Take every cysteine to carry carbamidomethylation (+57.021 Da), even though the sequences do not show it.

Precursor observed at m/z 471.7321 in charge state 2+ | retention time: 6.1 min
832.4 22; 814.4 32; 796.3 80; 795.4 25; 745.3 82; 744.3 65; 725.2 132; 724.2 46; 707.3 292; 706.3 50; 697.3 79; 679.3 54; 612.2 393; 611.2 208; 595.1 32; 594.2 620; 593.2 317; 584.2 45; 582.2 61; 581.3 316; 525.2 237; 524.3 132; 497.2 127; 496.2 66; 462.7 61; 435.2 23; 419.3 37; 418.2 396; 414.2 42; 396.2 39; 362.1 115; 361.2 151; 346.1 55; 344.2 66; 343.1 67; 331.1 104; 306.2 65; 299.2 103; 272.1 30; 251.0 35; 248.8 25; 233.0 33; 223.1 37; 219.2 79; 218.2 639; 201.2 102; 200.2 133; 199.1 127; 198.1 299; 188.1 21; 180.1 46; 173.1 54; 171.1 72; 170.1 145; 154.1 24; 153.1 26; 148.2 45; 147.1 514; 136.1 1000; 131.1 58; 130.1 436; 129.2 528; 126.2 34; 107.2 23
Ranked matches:
1) (pyro)-QSYYSIAK, 0.99
Modifications: cyclisation to pyroglutamate on the N-terminus
Formula: C44H63N9O14
Calculated mass: 941.4494 Da
Precursor error: +0.2 ppm
Bond coverage: 6 of 7
Neutral mass: 941.450 Da
Order not fixed by the main ion series: Q1-S2
Matched peaks: 129.2 -> y1-H2O | 136.1 -> imm(Y) | 147.1 -> y1 | 200.2 -> y2-H2O | 218.2 -> y2 | 331.1 -> y3 | 362.1 -> b3 | 418.2 -> y4 | 419.3 -> y4 M+1 | 462.7 -> precursor-H2O++ | 497.2 -> a4 | 525.2 -> b4 | 581.3 -> y5 | 582.2 -> y5 M+1 | 584.2 -> a5 | 594.2 -> b5-H2O | 612.2 -> b5 | 697.3 -> a6 | 707.3 -> b6-H2O | 725.2 -> b6 | 744.3 -> y6 | 796.3 -> b7 | 814.4 -> y7-NH3

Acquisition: Proteins were digested with trypsin. Tandem mass spectra were obtained on Orbitrap Fusion Lumos. Fragment m/z values are accurate only to about 0.5.